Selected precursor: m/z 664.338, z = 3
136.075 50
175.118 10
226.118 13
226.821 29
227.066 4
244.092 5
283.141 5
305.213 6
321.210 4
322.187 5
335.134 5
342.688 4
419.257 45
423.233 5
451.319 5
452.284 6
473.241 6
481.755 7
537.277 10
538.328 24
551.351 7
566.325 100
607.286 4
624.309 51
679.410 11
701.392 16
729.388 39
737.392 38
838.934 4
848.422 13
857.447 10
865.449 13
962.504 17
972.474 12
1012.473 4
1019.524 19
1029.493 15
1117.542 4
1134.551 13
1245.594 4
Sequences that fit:
1. (tmtpro)-NFYQDGPQLSNTFR, confident
Modified residues: a TMTpro tag on the N-terminus | Elemental formula: C83[13C]7H132N22[15N]2O27 | Cleavages seen: 13 of 13 | Source protein: Probable acyl-CoA dehydrogenase (Bd2924, Q6MJ59)
Fragment annotation:
* 175.118 = y1
* 322.187 = y2
* 423.233 = y3
* 537.277 = y4
* 624.309 = y5
* 737.392 = y6
* 865.449 = y7
* 962.504 = y8
* 481.755 = y8 2+
* 1019.524 = y9
* 1134.551 = y10
* 419.257 = b1
* 566.325 = b2
* 729.388 = b3
* 857.447 = b4
* 972.474 = b5
* 1029.493 = b6
* 607.286 = y5-NH3
* 848.422 = y7-NH3
* 473.241 = y8-NH3 2+
* 1245.594 = y11-NH3
* 1012.473 = b6-NH3
* 538.328 = a2
* 701.392 = a3
* 226.118 = internal PQ
* 244.092 = internal QD
* 283.141 = internal GPQ
* 136.075 = immonium Y
* 305.213 = tag ion

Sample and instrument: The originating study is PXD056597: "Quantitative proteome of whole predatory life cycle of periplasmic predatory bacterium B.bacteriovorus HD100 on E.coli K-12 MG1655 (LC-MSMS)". The sample is from Bdellovibrio bacteriovorus HD100. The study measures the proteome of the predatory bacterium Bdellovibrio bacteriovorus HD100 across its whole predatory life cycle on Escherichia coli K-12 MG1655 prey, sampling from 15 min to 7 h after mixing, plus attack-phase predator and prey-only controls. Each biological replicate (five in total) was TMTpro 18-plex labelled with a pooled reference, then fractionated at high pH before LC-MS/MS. Conditions of this sample: strain: HD100 and K-12 MG1655; material: cell pellet; genotype: wild type; medium: Ca/HEPES buffer. Peptides were generated by digestion with trypsin. Spectra were acquired on Orbitrap Fusion Lumos.